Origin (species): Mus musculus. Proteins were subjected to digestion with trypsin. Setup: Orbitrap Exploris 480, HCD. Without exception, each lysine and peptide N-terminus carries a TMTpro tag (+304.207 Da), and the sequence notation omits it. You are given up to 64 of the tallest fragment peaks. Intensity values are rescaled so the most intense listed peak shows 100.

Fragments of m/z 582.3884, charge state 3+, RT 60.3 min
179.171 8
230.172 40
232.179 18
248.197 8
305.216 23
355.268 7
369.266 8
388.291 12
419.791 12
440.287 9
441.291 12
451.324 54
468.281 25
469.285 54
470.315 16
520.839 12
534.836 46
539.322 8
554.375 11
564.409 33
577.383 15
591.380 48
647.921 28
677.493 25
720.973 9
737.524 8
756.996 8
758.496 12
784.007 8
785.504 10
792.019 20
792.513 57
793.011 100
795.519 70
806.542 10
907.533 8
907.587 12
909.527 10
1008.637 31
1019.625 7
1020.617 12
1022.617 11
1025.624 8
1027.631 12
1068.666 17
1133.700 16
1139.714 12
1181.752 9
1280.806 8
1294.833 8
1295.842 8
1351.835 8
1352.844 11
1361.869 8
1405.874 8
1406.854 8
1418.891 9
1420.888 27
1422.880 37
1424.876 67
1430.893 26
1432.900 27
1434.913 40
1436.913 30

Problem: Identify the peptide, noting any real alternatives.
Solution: KTTELIK (0.90); alternatively KTTEILK (0.10)

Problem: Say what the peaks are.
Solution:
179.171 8 ?
230.172 40 ?
232.179 18 ?
248.197 8 ?
305.216 23 intact tag
355.268 7 ?
369.266 8 b1^2
388.291 12 ?
419.791 12 b2^2
440.287 9 ?
441.291 12 ?
451.324 54 y1
468.281 25 ?
469.285 54 ?
470.315 16 b3^2
520.839 12 ?
534.836 46 b4^2
539.322 8 ?
554.375 11 ?
564.409 33 y2
577.383 15 ?
591.380 48 b5^2
647.921 28 b6^2
677.493 25 y3
720.973 9 ?
737.524 8 b1
756.996 8 ?
758.496 12 ?
784.007 8 ?
785.504 10 ?
792.019 20 ?
792.513 57 ?
793.011 100 ?
795.519 70 ?
806.542 10 y4
907.533 8 ?
907.587 12 y5
909.527 10 ?
1008.637 31 y6
1019.625 7 ?
1020.617 12 ?
1022.617 11 ?
1025.624 8 ?
1027.631 12 ?
1068.666 17 b4
1133.700 16 ?
1139.714 12 ?
1181.752 9 b5
1280.806 8 ?
1294.833 8 b6
1295.842 8 b6 13C
1351.835 8 ?
1352.844 11 ?
1361.869 8 ?
1405.874 8 ?
1406.854 8 ?
1418.891 9 ?
1420.888 27 ?
1422.880 37 ?
1424.876 67 ?
1430.893 26 ?
1432.900 27 ?
1434.913 40 ?
1436.913 30 ?

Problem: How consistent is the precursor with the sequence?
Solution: The mass error is +8.8 ppm, as the calculated m/z is 582.3833.

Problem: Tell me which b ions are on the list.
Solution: b1, b2, b3, b4, b5 and b6.

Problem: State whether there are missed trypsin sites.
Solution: No cut occurred after K1, so the count is 1.

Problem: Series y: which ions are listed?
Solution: y1, y2, y3, y4, y5 and y6.